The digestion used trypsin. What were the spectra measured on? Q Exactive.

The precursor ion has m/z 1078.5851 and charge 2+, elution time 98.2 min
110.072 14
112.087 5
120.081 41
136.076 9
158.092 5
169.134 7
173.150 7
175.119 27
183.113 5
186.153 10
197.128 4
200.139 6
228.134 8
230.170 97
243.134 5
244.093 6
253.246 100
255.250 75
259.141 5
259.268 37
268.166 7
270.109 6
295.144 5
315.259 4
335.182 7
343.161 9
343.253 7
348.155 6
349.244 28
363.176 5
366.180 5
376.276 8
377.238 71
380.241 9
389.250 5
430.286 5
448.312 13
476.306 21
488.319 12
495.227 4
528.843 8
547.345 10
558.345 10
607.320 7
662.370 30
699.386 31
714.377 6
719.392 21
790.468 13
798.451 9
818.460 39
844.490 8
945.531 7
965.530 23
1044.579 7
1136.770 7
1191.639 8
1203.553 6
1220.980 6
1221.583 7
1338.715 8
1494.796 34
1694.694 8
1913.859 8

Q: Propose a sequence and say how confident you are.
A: [TMT6plex]-FVADGVFFAELNEVLTR - high

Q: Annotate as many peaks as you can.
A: 112.087 -> imm. R-NH3, 120.081 -> imm. F, 158.092 -> y(1)-NH3, 175.119 -> y(1), 200.139 -> LN-CO internal, 228.134 -> LN internal, 230.170 -> intact tag, 243.134 -> EL internal, 244.093 -> NE internal, 259.141 -> y(2)-NH3, 295.144 -> FF internal, 343.161 -> NEV internal, 348.155 -> FAE internal, 349.244 -> a(1), 366.180 -> FFA internal, 377.238 -> b(1), 389.250 -> y(3), 448.312 -> a(2), 476.306 -> b(2), 488.319 -> y(4), 495.227 -> FFAE internal, 547.345 -> b(3), 662.370 -> b(4), 714.377 -> y(6)-NH3, 719.392 -> b(5), 790.468 -> a(6), 818.460 -> b(6), 844.490 -> y(7), 965.530 -> b(7), 1191.639 -> y(10), 1338.715 -> y(11), 1494.796 -> y(13)

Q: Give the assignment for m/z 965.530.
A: The peak at m/z 965.530 comes from b(7), that is, the first 7 residues (FVADGVF), charge 1+.

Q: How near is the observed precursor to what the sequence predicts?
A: The m/z calculates to 1078.5831, so the error is +1.9 ppm.

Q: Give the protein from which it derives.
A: 40S ribosomal protein S3-3 (KIW84_063434, A0A9D4WB80, Pisum sativum), residues 11 to 27 (shared; other genes: 2).